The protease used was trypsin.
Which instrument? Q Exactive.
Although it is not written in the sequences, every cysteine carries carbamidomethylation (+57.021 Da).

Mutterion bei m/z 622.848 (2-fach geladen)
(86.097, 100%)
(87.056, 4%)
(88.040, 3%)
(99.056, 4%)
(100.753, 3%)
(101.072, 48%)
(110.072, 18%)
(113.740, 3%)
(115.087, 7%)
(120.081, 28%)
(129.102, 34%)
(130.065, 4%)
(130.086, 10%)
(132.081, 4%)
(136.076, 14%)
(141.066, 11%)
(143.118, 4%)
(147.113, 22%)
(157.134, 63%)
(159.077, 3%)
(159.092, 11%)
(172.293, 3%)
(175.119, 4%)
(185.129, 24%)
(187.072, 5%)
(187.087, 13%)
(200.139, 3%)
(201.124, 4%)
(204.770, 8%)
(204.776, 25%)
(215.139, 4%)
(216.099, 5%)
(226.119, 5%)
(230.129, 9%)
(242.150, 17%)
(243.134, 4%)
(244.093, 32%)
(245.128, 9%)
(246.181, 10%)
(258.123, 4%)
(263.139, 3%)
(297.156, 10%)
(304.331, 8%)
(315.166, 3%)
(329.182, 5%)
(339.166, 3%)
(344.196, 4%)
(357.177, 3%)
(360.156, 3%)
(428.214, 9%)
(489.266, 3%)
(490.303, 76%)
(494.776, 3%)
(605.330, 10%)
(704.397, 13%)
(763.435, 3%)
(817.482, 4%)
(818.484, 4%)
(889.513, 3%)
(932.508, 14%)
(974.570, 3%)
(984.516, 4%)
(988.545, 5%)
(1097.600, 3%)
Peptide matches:
  ALQDIVDPFVK: 99%
Molecular formula: C58H93N13O17; Calculated monoisotopic mass: 1243.6812 Da; Explained intensity: 69%; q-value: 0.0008; Residues whose order the peaks leave open: A1-L2, P8-F9
Matched peaks: 147.113 is y1, 246.181 is y2, 490.303 is y4, 605.330 is y5, 704.397 is y6, 817.482 is y7, 932.508 is y8, 185.129 is b2, 428.214 is b4, 129.102 is y1-H2O, 130.086 is y1-NH3, 157.134 is a2, 216.099 is int QD-CO, 242.150 is int LQ, 244.093 is int QD, 245.128 is int PF, 344.196 is int PFV, 357.177 is int LQD, 360.156 is int DPF, 86.097 is imm(L/I), 88.040 is imm(D), 101.072 is imm(Q), 120.081 is imm(F)